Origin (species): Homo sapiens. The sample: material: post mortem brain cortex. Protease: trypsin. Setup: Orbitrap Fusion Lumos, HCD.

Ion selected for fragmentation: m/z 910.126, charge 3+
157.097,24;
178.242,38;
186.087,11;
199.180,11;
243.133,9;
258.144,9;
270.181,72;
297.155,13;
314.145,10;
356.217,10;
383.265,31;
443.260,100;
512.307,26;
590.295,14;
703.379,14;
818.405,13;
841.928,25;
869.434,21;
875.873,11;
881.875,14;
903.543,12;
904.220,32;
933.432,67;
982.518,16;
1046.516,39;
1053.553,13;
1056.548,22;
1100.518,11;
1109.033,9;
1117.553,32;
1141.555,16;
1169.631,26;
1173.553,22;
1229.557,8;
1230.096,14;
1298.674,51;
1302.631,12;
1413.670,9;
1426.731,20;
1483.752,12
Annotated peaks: 157.097 is b1+, 186.087 is QG internal, 243.133 is IE internal, 258.144 is y2-NH3+, 270.181 is b2+, 297.155 is PAQ internal, 314.145 is QGQ internal, 356.217 is LIE internal, 383.265 is b3+, 443.260 is y4+, 512.307 is b4+, 590.295 is y5+, 703.379 is y6+, 818.405 is y7+, 841.928 is b14++, 869.434 is y8-CH4SO+, 933.432 is y8+, 982.518 is y9-CH4SO+, 1046.516 is y9+, 1053.553 is y10-CH4SO+, 1056.548 is b8+, 1100.518 is y10-NH3+, 1109.033 is y19++, 1117.553 is y10+, 1141.555 is y20-CH4SO++, 1169.631 is b9+, 1173.553 is y20++, 1230.096 is y21++, 1298.674 is b10+, 1302.631 is y12+, 1413.670 is y13-NH3+, 1426.731 is b11+, 1483.752 is b12+
Likeliest peptide: [Carbamyl]-LLIEMEQRLEQGQAIDDLM[Oxidation]PAQK, leaning, 80%